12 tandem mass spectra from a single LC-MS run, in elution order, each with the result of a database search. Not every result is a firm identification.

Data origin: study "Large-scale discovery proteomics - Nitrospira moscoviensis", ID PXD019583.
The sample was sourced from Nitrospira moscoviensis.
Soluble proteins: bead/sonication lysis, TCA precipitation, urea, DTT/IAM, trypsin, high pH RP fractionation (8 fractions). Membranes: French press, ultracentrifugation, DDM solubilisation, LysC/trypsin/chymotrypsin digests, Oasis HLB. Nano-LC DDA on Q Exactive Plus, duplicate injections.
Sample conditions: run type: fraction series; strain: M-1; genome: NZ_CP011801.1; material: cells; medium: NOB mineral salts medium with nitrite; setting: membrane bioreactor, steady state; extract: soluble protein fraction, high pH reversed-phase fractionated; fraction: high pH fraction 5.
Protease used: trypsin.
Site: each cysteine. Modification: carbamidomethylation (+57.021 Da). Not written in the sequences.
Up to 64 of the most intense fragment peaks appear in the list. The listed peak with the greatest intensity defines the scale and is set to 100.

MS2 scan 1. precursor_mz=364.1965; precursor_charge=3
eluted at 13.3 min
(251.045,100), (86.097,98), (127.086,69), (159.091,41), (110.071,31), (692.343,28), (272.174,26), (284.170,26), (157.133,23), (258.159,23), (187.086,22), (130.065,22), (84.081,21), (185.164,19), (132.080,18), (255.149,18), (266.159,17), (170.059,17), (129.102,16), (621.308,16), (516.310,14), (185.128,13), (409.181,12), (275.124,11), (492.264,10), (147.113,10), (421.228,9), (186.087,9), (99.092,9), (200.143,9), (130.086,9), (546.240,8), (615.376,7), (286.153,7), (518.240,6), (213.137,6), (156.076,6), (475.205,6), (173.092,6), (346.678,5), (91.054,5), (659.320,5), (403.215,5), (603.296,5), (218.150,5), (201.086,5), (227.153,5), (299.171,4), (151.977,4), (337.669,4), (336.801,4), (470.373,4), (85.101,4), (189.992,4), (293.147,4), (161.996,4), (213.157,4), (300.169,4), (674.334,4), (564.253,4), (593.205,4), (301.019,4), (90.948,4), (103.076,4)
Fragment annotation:
- immonium L/I, 86.10
- immonium W, 159.09
- immonium H, 110.07
- y6, 692.34
- y2, 284.17
- a2, 258.16
- immonium K-NH3, 84.08
- y2-H2O, 266.16
- y1-H2O, 129.10
- y5, 621.31
- internal AEAH, 409.18
- y4, 492.26
- y1, 147.11
- y3, 421.23
- y1-NH3, 130.09
- b2, 286.15
- internal EAHH, 475.21
- y6^2, 346.68
- y7^2, 403.22
- y5-H2O, 603.30
- y6-H2O^2, 337.67
- y6-H2O, 674.33
Candidate peptides:
- VWLAEAHHK (99%)

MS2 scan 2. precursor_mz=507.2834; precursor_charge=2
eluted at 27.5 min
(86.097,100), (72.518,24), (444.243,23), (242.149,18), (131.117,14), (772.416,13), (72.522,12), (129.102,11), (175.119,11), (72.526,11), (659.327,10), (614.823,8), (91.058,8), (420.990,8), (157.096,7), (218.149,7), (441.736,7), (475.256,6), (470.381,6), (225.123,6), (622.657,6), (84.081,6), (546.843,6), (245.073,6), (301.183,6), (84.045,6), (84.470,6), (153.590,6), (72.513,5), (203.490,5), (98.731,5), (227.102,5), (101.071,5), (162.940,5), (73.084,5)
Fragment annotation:
- immonium L/I, 86.10
- y4, 444.24
- b2, 242.15
- y7, 772.42
- y1-H2O, 129.10
- y6, 659.33
- y2, 218.15
- y8-H2O^2, 441.74
- b2-NH3, 225.12
- immonium K-NH3, 84.08
- immonium E-H2O, 84.05
- internal PE, 227.10
- immonium Q, 101.07
Candidate peptides:
- IQITNPEAK (99%)

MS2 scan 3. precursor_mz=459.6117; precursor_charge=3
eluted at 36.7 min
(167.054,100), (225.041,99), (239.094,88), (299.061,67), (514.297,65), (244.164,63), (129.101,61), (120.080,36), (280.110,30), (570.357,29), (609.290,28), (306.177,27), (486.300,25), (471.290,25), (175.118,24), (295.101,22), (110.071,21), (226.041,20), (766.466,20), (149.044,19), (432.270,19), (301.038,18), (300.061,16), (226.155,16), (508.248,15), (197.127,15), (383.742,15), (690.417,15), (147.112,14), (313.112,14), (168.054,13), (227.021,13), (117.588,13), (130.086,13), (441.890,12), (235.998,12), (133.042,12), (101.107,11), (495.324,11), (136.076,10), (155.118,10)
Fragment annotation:
- b6, 514.30
- y2, 244.16
- y1-H2O, 129.10
- y6, 570.36
- b7^2, 306.18
- a6, 486.30
- y5, 471.29
- y9^2, 432.27
- y2-H2O, 226.16
- y8^2, 383.74
- y1, 147.11
- y1-NH3, 130.09
- a1, 101.11
Candidate peptides:
- KATGGVPPVVGGLPK (90%)

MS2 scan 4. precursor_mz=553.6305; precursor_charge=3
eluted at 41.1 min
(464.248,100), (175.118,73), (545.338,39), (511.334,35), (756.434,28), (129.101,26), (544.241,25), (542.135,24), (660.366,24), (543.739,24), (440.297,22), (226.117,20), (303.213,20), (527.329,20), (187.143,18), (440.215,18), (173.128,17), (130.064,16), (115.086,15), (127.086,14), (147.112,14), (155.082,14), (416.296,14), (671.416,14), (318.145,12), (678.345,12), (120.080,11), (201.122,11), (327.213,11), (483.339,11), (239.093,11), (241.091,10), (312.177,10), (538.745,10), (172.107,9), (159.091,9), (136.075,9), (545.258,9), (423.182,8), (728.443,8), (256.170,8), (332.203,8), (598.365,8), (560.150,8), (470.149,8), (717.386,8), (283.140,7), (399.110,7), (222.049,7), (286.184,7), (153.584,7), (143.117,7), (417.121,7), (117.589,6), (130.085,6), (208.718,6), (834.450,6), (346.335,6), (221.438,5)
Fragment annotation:
- y4, 464.25
- b5, 511.33
- b8, 756.43
- y1-H2O, 129.10
- b4, 440.30
- internal PQVD, 440.22
- y1, 147.11
- internal PGY, 318.15
- y6, 678.35
- b3, 327.21
- a5, 483.34
- immonium Y, 136.08
- a8, 728.44
- b5^2, 256.17
- b6, 598.37
- internal GPQ, 283.14
- y1-NH3, 130.09
Candidate peptides:
- RGLIASTGPQVDPGYK (99%)

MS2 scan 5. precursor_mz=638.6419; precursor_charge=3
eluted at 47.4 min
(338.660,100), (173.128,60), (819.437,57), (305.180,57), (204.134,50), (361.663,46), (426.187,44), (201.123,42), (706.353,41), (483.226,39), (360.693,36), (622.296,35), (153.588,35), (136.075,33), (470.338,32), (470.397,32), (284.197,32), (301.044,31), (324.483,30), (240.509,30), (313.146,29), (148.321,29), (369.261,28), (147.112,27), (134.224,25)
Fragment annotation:
- y7, 819.44
- y3, 305.18
- y2, 204.13
- b6^2, 361.66
- b7^2, 426.19
- y6, 706.35
- y1, 147.11
Candidate peptides:
- EDSRPHELMLCLQTGK (90%)

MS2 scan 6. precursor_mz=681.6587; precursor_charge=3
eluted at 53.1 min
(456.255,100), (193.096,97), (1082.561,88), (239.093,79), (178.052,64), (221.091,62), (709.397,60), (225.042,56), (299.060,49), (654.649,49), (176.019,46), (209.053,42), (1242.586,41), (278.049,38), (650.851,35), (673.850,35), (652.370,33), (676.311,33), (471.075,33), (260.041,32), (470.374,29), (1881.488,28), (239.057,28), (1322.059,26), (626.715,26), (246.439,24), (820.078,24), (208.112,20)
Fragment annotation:
- y4, 456.26
- a2, 193.10
- y10, 1082.56
- b2, 221.09
- y7, 709.40
- y11, 1242.59
- y6, 652.37
Candidate peptides:
- GYISTAAHCPFEGPVPPSR (90%)

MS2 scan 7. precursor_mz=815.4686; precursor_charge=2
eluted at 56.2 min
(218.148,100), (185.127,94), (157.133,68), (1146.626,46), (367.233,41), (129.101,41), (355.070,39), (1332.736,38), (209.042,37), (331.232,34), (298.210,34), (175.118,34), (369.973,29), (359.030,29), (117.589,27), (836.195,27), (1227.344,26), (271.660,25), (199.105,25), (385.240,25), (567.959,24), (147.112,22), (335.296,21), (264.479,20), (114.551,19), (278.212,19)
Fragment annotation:
- y2, 218.15
- b2, 185.13
- a2, 157.13
- y11, 1146.63
- b4-H2O, 367.23
- y1-H2O, 129.10
- y13, 1332.74
- y3, 331.23
- b3, 298.21
- b4, 385.24
- y1, 147.11
Candidate peptides:
- ALISVSDKTGVVEIAK (90%)

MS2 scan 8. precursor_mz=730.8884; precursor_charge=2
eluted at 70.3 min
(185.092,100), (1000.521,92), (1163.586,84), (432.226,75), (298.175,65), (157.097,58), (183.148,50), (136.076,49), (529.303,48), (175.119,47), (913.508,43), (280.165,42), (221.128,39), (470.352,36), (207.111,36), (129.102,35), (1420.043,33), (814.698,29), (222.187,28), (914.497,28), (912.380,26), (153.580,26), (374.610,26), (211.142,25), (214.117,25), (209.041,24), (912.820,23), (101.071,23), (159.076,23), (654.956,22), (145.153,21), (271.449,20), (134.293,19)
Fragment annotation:
- b2, 185.09
- b3, 298.18
- a2, 157.10
- internal PL-CO, 183.15
- immonium Y, 136.08
- y5, 529.30
- y1, 175.12
- y9, 913.51
- b3-H2O, 280.17
- internal PL, 211.14
Candidate peptides:
- SPLYSGVIDSIGPR (90%)

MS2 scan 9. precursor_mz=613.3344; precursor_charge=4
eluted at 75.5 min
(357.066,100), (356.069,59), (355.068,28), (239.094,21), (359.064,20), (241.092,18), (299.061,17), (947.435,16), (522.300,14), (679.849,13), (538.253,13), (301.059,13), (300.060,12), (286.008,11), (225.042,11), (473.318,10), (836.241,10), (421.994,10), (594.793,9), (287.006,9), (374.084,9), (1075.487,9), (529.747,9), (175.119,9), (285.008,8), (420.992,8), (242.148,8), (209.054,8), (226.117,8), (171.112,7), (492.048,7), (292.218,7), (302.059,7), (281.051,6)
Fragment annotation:
- y8, 947.44
- y12^2, 679.85
- y9^2, 538.25
- y4, 473.32
- y10^2, 594.79
- y9, 1075.49
- y9-NH3^2, 529.75
Candidate peptides:
- LKDPQAGVALVGLLQDEDDAVRK (60%)
- something else (40%)

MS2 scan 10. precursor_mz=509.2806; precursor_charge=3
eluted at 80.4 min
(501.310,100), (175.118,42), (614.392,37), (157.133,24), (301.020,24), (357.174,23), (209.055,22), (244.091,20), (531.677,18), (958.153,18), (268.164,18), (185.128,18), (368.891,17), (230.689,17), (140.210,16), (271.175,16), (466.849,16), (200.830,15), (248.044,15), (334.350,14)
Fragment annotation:
- y5, 501.31
- y1, 175.12
- y6, 614.39
- internal AL-CO, 157.13
- internal LDQ, 357.17
- b2, 244.09
- internal AL, 185.13
- y2-NH3, 271.18
Candidate peptides:
- QDAAVLDQALGGVLR (90%)

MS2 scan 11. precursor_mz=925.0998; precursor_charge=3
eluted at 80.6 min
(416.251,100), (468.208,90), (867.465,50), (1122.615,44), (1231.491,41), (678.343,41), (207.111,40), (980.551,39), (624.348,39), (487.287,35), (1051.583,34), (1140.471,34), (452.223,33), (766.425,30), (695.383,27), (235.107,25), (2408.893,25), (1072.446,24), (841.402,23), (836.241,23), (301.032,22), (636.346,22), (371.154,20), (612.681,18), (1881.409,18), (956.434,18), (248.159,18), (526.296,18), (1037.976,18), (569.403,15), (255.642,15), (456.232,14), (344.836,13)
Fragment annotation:
- y4, 416.25
- internal PPASD, 468.21
- y9, 867.47
- y12, 1122.62
- a2, 207.11
- y10, 980.55
- y6, 624.35
- y5, 487.29
- y11, 1051.58
- y8, 766.43
- y7, 695.38
- b2, 235.11
- internal PASD, 371.15
- y2, 248.16
- y11^2, 526.30
Candidate peptides:
- AYPPASDPIYDDCWAALTAAHAPATK (90%)

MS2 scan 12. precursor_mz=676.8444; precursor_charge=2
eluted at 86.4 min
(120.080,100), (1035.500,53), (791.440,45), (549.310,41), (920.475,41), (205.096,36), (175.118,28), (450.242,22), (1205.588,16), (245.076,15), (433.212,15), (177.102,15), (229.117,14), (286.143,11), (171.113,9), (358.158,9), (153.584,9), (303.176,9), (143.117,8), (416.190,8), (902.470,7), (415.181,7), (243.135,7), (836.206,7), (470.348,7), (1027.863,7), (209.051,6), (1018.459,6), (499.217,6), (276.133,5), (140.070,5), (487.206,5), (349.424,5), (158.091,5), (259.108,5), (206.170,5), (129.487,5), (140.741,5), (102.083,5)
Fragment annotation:
- immonium F, 120.08
- y8, 1035.50
- y6, 791.44
- y4, 549.31
- y7, 920.48
- b2, 205.10
- y1, 175.12
- y3, 450.24
- internal DE, 245.08
- b4, 433.21
- a2, 177.10
- internal LD, 229.12
- internal GL, 171.11
- internal LDE, 358.16
- y2, 303.18
- internal GL-CO, 143.12
- y7-H2O, 902.47
- internal GLDE, 415.18
- internal FQ, 276.13
- y1-NH3, 158.09
Candidate peptides:
- FGLDEIEVFQR (99%)